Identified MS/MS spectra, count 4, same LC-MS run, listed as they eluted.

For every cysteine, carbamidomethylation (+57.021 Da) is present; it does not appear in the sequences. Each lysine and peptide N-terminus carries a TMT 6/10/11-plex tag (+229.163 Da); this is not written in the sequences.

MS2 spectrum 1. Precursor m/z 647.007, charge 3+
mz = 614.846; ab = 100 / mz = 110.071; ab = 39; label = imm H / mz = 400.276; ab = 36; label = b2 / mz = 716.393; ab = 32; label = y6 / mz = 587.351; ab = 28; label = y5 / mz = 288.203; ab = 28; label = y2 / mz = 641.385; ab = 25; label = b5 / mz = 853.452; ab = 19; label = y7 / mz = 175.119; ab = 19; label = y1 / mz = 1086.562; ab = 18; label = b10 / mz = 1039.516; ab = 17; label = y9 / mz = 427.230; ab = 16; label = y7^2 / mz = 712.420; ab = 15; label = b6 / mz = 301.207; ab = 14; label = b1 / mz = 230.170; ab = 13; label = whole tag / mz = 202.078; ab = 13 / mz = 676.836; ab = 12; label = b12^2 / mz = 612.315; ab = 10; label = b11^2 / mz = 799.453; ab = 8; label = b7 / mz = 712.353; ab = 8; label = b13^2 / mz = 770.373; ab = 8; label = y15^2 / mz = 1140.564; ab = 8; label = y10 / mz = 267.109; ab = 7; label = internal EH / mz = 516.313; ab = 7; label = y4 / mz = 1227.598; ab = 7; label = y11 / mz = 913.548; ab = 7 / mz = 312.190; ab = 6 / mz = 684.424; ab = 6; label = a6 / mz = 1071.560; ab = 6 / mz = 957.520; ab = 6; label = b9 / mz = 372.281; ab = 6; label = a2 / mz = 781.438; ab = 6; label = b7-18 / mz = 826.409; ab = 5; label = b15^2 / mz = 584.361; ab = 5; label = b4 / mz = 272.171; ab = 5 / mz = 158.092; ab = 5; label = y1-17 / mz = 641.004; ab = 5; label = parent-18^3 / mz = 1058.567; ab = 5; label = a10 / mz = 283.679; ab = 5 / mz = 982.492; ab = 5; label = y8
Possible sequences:
1. AVPSGASTGEHEAVELR (0.99)
Elemental formula: C79[13C]4H136N23[15N]O29
Cleavages seen: 14 of 16

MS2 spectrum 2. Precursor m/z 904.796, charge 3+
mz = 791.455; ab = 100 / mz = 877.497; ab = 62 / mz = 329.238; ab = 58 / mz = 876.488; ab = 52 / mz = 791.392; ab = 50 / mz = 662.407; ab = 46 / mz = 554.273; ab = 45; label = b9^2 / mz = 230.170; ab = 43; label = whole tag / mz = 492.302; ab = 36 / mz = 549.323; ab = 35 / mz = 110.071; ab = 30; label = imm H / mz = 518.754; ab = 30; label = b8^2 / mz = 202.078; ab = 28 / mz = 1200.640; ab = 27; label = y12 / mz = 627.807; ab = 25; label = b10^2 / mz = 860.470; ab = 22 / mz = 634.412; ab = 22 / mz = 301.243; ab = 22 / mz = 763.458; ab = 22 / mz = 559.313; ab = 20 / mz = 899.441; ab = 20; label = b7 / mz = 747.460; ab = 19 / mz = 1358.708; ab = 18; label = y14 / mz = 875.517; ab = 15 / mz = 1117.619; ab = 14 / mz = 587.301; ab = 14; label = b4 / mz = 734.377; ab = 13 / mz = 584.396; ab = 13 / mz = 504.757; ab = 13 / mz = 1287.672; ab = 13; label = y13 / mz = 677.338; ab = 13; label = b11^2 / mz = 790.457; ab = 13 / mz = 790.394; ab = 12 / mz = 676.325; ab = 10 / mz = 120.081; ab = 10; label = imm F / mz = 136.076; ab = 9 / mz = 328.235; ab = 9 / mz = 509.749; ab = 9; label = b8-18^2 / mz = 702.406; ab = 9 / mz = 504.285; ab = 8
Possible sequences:
1. ADGNPNTHAFVASPEMVAAVAISGR as its M+1 isotope (0.90)
Elemental formula: C114[13C]4H188N33[15N]O37S
Cleavages seen: 8 of 24

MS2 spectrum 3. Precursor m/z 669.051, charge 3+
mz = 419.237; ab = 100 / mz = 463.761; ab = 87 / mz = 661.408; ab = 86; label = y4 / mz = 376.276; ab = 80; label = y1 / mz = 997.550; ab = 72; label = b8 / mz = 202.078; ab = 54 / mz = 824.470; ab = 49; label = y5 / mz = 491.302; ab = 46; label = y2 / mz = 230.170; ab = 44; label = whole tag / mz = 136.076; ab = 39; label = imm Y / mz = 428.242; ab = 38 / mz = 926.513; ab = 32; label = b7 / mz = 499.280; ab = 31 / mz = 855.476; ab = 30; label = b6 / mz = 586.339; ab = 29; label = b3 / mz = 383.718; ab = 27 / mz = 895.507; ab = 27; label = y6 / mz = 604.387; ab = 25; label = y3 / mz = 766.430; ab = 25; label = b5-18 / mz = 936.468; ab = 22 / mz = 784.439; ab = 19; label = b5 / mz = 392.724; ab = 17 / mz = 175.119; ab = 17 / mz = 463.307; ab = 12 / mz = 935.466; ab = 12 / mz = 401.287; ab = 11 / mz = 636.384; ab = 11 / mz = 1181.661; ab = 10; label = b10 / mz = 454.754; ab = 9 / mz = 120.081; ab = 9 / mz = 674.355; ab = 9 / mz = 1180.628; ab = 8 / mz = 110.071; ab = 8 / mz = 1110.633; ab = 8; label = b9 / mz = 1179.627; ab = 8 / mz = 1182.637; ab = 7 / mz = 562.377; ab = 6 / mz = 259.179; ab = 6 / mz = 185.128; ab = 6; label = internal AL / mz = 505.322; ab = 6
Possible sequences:
1. INEPTAAALAYGLDK (0.99)
Elemental formula: C85[13C]8H151N19[15N]2O27
Cleavages seen: 11 of 14

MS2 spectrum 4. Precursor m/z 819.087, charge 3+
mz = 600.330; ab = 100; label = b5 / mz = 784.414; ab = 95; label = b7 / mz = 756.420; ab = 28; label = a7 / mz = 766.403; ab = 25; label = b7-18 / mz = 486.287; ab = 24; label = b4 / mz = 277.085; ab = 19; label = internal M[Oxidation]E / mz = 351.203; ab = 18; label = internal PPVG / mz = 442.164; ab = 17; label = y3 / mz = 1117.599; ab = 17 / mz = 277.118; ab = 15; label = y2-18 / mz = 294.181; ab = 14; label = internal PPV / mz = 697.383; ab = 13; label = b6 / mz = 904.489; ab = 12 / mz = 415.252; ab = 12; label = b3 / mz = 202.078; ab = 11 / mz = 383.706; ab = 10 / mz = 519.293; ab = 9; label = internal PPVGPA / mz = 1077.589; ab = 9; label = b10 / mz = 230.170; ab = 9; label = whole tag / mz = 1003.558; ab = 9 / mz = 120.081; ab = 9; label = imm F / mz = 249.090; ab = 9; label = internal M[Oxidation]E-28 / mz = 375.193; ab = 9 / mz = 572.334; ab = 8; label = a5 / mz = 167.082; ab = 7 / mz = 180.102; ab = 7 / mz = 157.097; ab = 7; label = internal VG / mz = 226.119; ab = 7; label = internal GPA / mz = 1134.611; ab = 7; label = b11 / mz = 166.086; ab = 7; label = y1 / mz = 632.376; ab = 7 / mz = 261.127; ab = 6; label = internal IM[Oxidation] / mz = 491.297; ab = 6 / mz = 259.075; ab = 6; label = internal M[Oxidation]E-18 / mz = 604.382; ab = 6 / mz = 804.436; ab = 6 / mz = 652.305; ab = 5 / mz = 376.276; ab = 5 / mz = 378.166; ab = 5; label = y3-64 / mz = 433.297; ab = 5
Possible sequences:
1. GGAANPSPPVGPALGSAGVNIM[Oxidation]EF (0.90)
Elemental formula: C105[13C]4H172N27[15N]O34S
Cleavages seen: 9 of 23

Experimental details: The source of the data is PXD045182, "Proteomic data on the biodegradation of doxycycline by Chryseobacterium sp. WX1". Material from Chryseobacterium sp. P567 was analysed. Experimental condition: strain: WX1; material: cells; time: 24 h; medium: doxycycline degradation medium. The peptides result from digestion with trypsin. Note that the data were acquired on Orbitrap Exploris 480 with HCD fragmentation.